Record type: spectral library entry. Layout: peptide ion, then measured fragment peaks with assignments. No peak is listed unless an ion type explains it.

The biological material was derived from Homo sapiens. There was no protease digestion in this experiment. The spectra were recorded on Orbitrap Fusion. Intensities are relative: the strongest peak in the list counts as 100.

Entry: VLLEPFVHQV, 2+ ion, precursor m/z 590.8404
- mz[86.095] = 6 [imm L/I]
- mz[110.071] = 4 [imm H]
- mz[120.081] = 4 [imm F]
- mz[185.165] = 16 [a2]
- mz[213.160] = 19 [b2]
- mz[215.139] = 2 [internal LE-CO]
- mz[217.134] = 2 [internal PF-CO]
- mz[228.135] = 2 [y2-H2O]
- mz[237.135] = 2 [internal VH]
- mz[243.134] = 4 [internal LE]
- mz[245.129] = 3 [internal PF]
- mz[266.125] = 4 [internal HQ]
- mz[326.244] = 5 [b3]
- mz[344.197] = 2 [internal PFV]
- mz[383.205] = 11 [y3]
- mz[455.286] = 10 [b4]
- mz[481.257] = 3 [internal PFVH]
- mz[482.271] = 2 [y4]
- mz[609.316] = 5 [internal PFVHQ]
- mz[726.394] = 54 [y6]
- mz[837.426] = 6 [y7-H2O]
- mz[855.437] = 10 [y7]
- mz[968.518] = 36 [y8]
- mz[1081.601] = 2 [y9]
- mz[1180.674] = 100 [p]
Assignment confidence: secure